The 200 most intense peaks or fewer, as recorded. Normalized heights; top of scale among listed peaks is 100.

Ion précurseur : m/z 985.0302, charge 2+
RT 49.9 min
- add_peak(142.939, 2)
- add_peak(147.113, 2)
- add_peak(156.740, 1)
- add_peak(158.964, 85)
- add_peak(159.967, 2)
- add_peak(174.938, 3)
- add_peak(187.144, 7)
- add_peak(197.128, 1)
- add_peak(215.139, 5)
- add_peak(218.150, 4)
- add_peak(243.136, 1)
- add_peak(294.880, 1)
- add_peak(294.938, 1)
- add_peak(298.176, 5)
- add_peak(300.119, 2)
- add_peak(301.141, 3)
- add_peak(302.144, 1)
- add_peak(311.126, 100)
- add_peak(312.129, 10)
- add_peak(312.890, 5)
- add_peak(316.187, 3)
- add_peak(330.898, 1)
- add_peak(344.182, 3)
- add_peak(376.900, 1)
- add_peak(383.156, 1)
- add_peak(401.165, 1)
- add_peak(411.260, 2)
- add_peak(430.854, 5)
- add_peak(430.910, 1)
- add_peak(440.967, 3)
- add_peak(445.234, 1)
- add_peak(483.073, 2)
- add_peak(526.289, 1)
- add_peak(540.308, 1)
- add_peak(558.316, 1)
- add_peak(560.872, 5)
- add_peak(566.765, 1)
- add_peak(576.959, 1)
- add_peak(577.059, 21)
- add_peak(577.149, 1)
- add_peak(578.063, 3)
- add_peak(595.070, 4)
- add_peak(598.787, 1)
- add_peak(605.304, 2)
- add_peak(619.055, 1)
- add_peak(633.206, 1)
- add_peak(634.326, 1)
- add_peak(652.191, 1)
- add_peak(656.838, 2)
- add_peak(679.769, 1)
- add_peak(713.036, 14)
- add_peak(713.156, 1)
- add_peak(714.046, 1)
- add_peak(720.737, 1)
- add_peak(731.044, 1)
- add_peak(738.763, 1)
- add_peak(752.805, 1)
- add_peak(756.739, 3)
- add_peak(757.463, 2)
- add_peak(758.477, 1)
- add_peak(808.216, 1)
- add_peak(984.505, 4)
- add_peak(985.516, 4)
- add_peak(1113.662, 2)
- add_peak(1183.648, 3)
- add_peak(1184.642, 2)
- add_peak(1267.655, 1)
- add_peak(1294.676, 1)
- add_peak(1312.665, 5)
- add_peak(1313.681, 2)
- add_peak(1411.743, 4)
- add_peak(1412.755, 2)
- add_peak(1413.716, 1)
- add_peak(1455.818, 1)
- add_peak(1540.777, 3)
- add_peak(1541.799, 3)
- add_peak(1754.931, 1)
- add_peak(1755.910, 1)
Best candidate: TITLEVEPS[-18.0106]DTIENVKAK
Assignment confidence: 0.15
Close rivals: TITLEVEPSDTIE[-18.0106]NVKAK (prob. 0.10); TITLEVE[-18.0106]PSDTIENVKAK (prob. 0.05)
The peaks do not settle the modification site.
Observed mass: 1968.046 Da
Matched peaks for the leading candidate:
* 147.11 = y1
* 218.15 = y2
* 1312.67 = y12
* 656.84 = y12^2
* 1411.74 = y13
* 1540.78 = y14
* 1754.93 = y16
* 215.14 = b2
* 316.19 = b3
* 558.32 = b5
* 1294.68 = y12-H2O
* 197.13 = b2-H2O
* 298.18 = b3-H2O
* 411.26 = b4-H2O
* 540.31 = b5-H2O
* 187.14 = a2
* 1412.76 = y13+i

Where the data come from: The sample is from Homo sapiens. The proteins underwent trypsin digestion. Instrument = Q Exactive; fragmentation = HCD.